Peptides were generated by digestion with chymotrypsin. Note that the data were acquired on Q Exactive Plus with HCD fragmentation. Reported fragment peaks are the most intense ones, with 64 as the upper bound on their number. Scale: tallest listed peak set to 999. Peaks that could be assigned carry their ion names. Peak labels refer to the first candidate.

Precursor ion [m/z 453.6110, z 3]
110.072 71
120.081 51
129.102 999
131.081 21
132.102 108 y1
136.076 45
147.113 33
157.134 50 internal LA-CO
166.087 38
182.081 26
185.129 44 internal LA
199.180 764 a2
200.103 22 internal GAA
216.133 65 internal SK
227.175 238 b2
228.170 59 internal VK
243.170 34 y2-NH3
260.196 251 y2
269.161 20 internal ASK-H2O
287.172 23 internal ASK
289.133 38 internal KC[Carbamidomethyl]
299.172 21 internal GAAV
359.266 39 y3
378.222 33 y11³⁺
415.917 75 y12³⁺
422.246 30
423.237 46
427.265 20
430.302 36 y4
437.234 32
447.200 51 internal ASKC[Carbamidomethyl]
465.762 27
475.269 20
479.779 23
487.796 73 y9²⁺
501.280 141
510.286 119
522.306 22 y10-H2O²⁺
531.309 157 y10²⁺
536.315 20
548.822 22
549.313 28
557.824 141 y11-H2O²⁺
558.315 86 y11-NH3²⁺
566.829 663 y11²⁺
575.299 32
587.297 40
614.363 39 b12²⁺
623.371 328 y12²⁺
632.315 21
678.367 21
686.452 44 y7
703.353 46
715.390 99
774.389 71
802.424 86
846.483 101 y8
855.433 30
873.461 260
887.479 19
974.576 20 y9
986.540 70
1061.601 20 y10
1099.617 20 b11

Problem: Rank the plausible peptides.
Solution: LLASKC[Carbamidomethyl]KGAAVKL [99%]